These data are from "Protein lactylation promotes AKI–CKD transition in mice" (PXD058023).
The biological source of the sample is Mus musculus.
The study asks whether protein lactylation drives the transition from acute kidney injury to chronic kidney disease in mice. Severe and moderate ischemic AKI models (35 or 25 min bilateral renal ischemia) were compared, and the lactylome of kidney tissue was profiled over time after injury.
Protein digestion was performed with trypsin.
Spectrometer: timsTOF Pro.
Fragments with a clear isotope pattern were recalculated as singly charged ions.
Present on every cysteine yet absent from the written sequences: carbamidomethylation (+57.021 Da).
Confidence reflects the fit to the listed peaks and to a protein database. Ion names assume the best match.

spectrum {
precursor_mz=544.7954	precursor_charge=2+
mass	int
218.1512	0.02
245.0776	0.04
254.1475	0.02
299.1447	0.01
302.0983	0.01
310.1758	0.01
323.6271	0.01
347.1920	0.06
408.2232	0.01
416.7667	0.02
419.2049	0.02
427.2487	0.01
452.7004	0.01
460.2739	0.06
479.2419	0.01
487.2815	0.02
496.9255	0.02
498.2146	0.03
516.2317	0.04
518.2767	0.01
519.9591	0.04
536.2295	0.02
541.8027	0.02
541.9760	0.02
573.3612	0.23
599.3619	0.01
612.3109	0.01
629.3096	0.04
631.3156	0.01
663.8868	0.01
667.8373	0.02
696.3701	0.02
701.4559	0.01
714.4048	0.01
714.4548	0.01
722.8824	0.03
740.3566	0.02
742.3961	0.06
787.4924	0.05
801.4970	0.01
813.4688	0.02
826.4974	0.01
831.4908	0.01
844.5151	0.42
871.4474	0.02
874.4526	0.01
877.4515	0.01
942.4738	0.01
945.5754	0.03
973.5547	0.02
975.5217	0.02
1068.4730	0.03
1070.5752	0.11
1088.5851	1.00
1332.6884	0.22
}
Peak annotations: 1088.5851 p, 844.5151 y7, 573.3612 y5, 460.2739 y4, 347.1920 y3, 742.3961 b6, 787.4924 y6, 629.3096 b5, 516.2317 b4, 245.0776 b2, 498.2146 b4-H2O, 218.1512 y2, 973.5547 y8, 871.4474 b7, 487.2815 y8 2+, 826.4974 y7-H2O, 302.0983 b3, 942.4738 b8, 714.4048 a6
Candidates, best first:
1. DEGK[hydroxyisobutyryl]LLEAK | probable
Calculated monoisotopic mass: 1087.5761 Da | Mass error: +0.1 ppm | Backbone bonds with an ion: 8 of 8 | From protein: WD repeat-containing protein 1 (Wdr1, O88342) | Neutral mass: 1087.576 Da | Order not fixed by the main ion series: none